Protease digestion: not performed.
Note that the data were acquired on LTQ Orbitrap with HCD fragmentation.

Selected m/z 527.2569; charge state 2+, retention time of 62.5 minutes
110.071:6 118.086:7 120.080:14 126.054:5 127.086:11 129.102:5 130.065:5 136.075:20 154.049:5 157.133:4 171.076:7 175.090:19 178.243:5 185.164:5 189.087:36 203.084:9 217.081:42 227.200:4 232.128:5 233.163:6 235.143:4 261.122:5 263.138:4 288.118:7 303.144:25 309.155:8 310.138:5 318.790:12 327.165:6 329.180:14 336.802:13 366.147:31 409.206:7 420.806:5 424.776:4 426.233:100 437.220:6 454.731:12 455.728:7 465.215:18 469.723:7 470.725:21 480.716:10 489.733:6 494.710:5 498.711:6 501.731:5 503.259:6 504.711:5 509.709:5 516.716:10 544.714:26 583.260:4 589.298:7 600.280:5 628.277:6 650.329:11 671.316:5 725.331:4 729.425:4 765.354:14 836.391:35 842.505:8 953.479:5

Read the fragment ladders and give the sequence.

Neutral precursor mass: 1052.499 Da, from m/z 527.2569 at charge 2+.

We read the y series from the C-terminus, starting from water plus a proton (19.018):
y1 118.086: +99.068 = V
y2 232.128: +114.042 = N
y3 329.180: +97.052 = P
y4 426.233: +97.053 = P
y5 589.298: +163.065 = Y
Intact peptide (MH+) less the final y ion: 464.21 = an unassigned stretch

b series, N-terminal end first, starting from the mass of a proton (1.007):
b2 203.084: +202.077 = a gap consistent with A + M, or C + V, or D + S, or T + T
b3 366.147: +163.063 = Y
b4 465.215: +99.068 = V
b5 628.277: +163.062 = Y
b6 725.331: +97.054 = P
What is left from the last b ion to MH+ less water: 310.16 = an unassigned stretch

Result: <202.077>YVYPPNV, incomplete where a mass is shown.

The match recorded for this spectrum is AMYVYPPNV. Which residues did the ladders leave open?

AM weighs 202.078, for the gap of 202.077.
The peptide's calculated mass is 1052.500 Da.

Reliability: 99%
Peak annotations: 118.086 y1, 136.075 imm(Y), 175.090 a2, 203.084 b2, 232.128 y2, 309.155 PPN internal, 329.180 y3, 366.147 b3, 409.206 y4-NH3, 426.233 y4, 437.220 a4, 465.215 b4, 589.298 y5, 600.280 a5, 628.277 b5, 725.331 b6
Probable second peptide in the scan: SEADFSIHF (2+), giving 217.081 b2, 288.118 b3, 303.144 y2, 503.259 y4, 650.329 y5, 765.354 y6, 836.391 y7